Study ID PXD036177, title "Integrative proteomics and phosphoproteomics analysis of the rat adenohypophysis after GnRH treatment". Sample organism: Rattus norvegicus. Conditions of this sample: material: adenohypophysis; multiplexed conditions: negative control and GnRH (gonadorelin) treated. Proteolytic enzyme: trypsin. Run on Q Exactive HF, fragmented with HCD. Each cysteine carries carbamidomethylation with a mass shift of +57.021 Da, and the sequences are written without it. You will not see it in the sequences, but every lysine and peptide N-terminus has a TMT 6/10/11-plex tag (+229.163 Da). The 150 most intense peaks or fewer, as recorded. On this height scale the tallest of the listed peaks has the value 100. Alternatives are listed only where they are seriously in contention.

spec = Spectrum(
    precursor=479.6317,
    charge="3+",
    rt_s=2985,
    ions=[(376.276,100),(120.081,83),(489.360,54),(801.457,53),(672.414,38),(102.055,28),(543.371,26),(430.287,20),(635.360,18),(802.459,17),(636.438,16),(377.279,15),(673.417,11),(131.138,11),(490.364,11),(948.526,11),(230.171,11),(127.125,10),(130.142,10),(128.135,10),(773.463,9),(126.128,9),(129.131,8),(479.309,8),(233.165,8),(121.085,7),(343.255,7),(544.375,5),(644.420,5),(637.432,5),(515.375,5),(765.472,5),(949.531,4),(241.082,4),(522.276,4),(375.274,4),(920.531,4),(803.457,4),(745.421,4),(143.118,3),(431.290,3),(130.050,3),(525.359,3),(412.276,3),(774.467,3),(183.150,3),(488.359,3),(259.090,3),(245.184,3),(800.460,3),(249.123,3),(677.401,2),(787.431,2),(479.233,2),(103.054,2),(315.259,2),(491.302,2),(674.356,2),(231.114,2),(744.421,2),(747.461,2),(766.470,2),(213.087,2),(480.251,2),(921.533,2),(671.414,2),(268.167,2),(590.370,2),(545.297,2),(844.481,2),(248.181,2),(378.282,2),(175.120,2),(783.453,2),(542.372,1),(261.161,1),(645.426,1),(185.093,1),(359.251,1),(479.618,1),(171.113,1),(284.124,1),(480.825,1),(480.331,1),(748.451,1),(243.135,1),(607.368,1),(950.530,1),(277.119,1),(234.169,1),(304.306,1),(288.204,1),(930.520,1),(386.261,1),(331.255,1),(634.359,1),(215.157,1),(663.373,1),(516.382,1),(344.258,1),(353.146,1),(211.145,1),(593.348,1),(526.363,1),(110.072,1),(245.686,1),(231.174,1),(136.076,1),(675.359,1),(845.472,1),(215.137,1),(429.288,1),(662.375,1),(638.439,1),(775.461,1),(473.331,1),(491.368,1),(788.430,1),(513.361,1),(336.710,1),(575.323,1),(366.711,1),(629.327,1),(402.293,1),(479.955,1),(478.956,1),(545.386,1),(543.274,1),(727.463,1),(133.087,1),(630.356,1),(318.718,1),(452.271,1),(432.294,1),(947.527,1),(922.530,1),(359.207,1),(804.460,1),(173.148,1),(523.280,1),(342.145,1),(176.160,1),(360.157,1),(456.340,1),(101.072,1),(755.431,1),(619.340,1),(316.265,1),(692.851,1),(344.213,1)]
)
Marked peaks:
| m/z | ion |
|---|---|
| 376.276 | y1 |
| 120.081 | imm(F) |
| 489.360 | y2 |
| 801.457 | b5 |
| 672.414 | b4 |
| 102.055 | imm(E) |
| 543.371 | b3 |
| 430.287 | b2 |
| 802.459 | b5 M+1 |
| 377.279 | y1 M+1 |
| 673.417 | b4 M+1 |
| 131.138 | reporter ion |
| 490.364 | y2 M+1 |
| 948.526 | b6 |
| 230.171 | tag ion |
| 127.125 | reporter ion |
| 130.142 | reporter ion |
| 128.135 | reporter ion |
| 773.463 | a5 |
| 126.128 | reporter ion |
| 129.131 | reporter ion |
| 233.165 | internal-FI-CO |
| 121.085 | imm(F) M+1 |
| 343.255 | b1 |
| 544.375 | b3 M+1 |
| 644.420 | a4 |
| 515.375 | a3 |
| 765.472 | y4 |
| 949.531 | b6 M+1 |
| 241.082 | internal-EE-H2O |
| 920.531 | a6 |
| 803.457 | b5 M+2 |
| 431.290 | b2 M+1 |
| 525.359 | b3-H2O |
| 412.276 | b2-H2O |
| 774.467 | a5 M+1 |
| 259.090 | internal-EE |
| 245.184 | y2++ |
| 249.123 | internal-EF-CO |
| 315.259 | a1 |
| 747.461 | y4-H2O |
| 766.470 | y4 M+1 |
| 921.533 | a6 M+1 |
| 378.282 | y1 M+2 |
| 783.453 | b5-H2O |
| 261.161 | internal-FI |
| 645.426 | a4 M+1 |
| 359.251 | y1-NH3 |
| 748.451 | y4-NH3 |
| 243.135 | internal-LE |
| 950.530 | b6 M+2 |
| 277.119 | internal-EF |
| 234.169 | internal-FI-CO M+1 |
| 930.520 | b6-H2O |
| 516.382 | a3 M+1 |
| 344.258 | b1 M+1 |
| 526.363 | b3-H2O M+1 |
| 245.686 | y2++ M+1 |
| 231.174 | tag ion M+1 |
| 491.368 | y2 M+2 |
| 402.293 | a2 |
| 318.718 | y3++ |
| 432.294 | b2 M+2 |
| 922.530 | a6 M+2 |
| 804.460 | b5 M+3 |
| 316.265 | a1 M+1 |
Rank 1: LSLEEFIK
Confidence: almost certain, 99%
Mods: only the fixed ones; Molecular formula: C62[13C]8H115N11[15N]2O18; Error: +2.8 ppm; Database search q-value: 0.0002; Protein: Hippocalcin-like protein 1 (Hpcal1, P62749); Residues: 164-171; Taxon: Rattus norvegicus; Neutral mass: 1435.873 Da; Order not shown by the fragments: none